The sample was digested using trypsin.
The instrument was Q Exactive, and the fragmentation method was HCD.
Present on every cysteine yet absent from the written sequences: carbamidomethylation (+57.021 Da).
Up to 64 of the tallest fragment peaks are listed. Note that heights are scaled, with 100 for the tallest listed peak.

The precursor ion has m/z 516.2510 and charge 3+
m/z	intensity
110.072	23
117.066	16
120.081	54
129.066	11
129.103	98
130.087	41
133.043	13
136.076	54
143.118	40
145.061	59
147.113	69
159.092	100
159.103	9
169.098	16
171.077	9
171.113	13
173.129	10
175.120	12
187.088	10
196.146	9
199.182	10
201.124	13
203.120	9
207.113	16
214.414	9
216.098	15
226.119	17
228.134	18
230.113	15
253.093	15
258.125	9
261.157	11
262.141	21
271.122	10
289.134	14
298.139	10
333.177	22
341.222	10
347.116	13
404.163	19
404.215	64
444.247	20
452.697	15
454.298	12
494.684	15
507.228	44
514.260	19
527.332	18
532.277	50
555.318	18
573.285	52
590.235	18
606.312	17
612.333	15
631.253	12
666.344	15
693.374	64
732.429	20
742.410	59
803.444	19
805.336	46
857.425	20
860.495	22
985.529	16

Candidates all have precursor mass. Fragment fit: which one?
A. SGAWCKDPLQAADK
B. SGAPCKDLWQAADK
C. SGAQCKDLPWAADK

It is A, SGAWCKDPLQAADK. In terms of matched b and y ions, the counts are 11 for A, 7 for B and 6 for C.

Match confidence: very high
Peak labels: a(2) (117.066), internal-GA (129.066), y(1)-H2O (129.103), y(1)-NH3 (130.087), immonium C(cam) (133.043), b(2) (145.061), y(1) (147.113), immonium W (159.092), b(3) (216.098), y(5)-NH3²⁺ (258.125), y(2) (262.141), internal-CK (289.134), y(3) (333.177), internal-WC (347.116), internal-CKD (404.163), y(4) (404.215), y(5)-H2O (514.260), y(5) (532.277), y(10)²⁺ (573.285), y(7) (742.410), b(7) (805.336), y(9) (985.529)